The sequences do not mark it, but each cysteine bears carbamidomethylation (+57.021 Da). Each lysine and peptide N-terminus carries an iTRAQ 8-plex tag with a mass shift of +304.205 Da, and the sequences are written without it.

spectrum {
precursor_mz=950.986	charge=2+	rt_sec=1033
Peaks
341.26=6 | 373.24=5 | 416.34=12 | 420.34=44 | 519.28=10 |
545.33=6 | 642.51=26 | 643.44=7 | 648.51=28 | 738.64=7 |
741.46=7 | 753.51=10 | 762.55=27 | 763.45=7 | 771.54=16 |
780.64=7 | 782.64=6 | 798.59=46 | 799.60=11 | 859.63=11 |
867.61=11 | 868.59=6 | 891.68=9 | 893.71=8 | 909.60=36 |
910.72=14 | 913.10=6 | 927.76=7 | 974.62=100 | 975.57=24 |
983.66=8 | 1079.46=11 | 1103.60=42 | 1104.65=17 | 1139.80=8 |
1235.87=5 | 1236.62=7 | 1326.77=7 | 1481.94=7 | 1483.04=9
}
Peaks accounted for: 416.34 = y(4); 545.33 = y(5) +E; 798.59 = y(7) +PR; 927.76 = y(8) +E; 1139.80 = y(10) +PD; 1481.94 = y(13) +VEN; 741.46 = y(13)++; 420.34 = b(1) +D; 519.28 = b(2) +V; 648.51 = b(3) +E; 762.55 = b(4) +N; 859.63 = b(5) +P; 974.62 = b(6) +D; 1103.60 = b(7) +E; 341.26 = y(3)-H2O; 780.64 = y(7)-H2O; 1235.87 = y(11)-H2O; 1236.62 = y(11)-NH3; 763.45 = b(4) iso1; 799.60 = y(7) iso1; 975.57 = b(6) iso1; 1104.65 = b(7) iso1
Peptide call: DVENPDEPREGIAR - confident, 99%
Explained intensity: 68%
Bond coverage: 9 of 13
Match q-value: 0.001
Order not shown by the fragments: P8-R9, G11-R14

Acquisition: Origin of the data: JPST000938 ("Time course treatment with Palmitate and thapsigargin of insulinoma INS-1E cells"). Organism of origin: Rattus rattus. Recorded for this sample: material: INS-1E insulinoma cells; strain: INS-1E. Digest: trypsin. Mass spectrometer LTQ Orbitrap Velos, fragmentation CID. MS2 resolution: low (0.5 m/z tolerance).